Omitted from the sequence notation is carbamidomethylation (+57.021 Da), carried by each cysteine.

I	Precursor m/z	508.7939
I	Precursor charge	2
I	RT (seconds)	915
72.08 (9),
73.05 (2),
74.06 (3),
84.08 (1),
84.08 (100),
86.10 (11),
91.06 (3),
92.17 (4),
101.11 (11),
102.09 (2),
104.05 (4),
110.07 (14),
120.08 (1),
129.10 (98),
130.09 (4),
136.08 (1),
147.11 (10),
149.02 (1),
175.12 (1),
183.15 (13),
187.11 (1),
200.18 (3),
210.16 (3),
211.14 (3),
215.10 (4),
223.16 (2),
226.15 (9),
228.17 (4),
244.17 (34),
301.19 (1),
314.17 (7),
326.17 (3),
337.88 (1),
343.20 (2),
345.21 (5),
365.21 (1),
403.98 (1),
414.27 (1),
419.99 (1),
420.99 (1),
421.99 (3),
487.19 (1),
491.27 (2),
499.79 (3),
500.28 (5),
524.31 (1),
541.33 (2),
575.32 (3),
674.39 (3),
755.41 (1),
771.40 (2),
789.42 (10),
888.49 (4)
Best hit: KVDVVMTPK
Chance of being right: 0.99
Other candidates: none close
Calculated monoisotopic mass: 1015.5736 Da | Mass error: -0.3 ppm | Backbone bonds with an ion: 8 of 8 | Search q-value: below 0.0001 | Protein: Inosine-5'-monophosphate dehydrogenase (guaB, B6EGZ5) | Organism: Aliivibrio salmonicida | Measured neutral mass: 1015.573 Da
Ion assignments: 84.08 K-NH3 immonium; 129.10 y1-H2O+; 244.17 y2+; 101.11 a1+; 147.11 y1+; 789.42 y7+; 72.08 V immonium; 226.15 y2-H2O+; 314.17 VDV internal; 500.28 precursor-NH3++; 345.21 y3+; 130.09 y1-NH3+; 888.49 y8+; 228.17 b2+; 104.05 M immonium; 74.06 T immonium; 499.79 precursor-H2O++; 326.17 b3-NH3+; 575.32 y5+; 674.39 y6+; 200.18 a2+; 210.16 b2-H2O+; 211.14 b2-NH3+; 343.20 b3+; 541.33 b5+; 771.40 y7-H2O+; 755.41 b7-H2O+; 524.31 b5-NH3+

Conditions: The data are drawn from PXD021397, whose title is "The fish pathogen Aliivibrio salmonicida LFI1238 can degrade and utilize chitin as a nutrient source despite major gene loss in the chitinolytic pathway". organism=Aliivibrio salmonicida LFI1238. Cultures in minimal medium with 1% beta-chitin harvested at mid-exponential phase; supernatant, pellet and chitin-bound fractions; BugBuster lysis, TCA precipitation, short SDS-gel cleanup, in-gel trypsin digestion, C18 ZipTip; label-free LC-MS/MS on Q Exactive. Digestion enzyme: trypsin. Peptides were fragmented with HCD and the spectra were recorded on Q Exactive.